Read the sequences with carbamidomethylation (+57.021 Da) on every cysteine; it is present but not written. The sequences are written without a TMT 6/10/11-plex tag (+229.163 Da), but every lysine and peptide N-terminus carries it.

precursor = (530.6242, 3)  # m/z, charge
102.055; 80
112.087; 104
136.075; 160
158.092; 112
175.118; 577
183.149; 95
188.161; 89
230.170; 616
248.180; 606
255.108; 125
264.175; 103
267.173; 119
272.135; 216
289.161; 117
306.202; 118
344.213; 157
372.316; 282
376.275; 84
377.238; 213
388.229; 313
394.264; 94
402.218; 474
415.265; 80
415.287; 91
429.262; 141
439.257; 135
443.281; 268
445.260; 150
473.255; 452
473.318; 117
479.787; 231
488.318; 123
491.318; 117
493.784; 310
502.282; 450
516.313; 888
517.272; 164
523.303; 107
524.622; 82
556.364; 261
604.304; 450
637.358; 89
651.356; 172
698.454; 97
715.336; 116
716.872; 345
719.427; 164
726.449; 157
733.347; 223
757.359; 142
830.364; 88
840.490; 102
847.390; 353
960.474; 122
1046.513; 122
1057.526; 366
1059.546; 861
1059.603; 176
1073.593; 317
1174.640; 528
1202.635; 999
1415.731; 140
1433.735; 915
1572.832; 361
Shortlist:
1) FRPLNESEVNR	very high
Modifications: only the fixed ones
Theoretical neutral mass: 1588.8524 Da
Share of listed intensity explained: 49%
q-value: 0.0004
Precursor neutral mass: 1588.851 Da
Assignments: 102.055 immonium E, 112.087 immonium R-NH3, 158.092 y1-NH3, 175.118 y1, 230.170 tag ion, 267.173 b2++, 272.135 y2-NH3, 289.161 y2, 377.238 b1, 388.229 y3, 429.262 b5++, 493.784 b6++, 516.313 b2-NH3, 517.272 y4, 524.622 prec-H2O+++, 604.304 y5, 651.356 b9++, 715.336 y6-H2O, 726.449 b4-NH3, 733.347 y6, 830.364 y7-NH3, 840.490 b5-NH3, 847.390 y7, 960.474 y8, 1057.526 y9, 1073.593 b7, 1174.640 a8, 1202.635 b8

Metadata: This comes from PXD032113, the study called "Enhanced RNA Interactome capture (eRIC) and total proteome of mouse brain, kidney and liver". The analysed material came from Mus musculus. Proteolytic enzyme: trypsin. Data acquired on Orbitrap Fusion Lumos.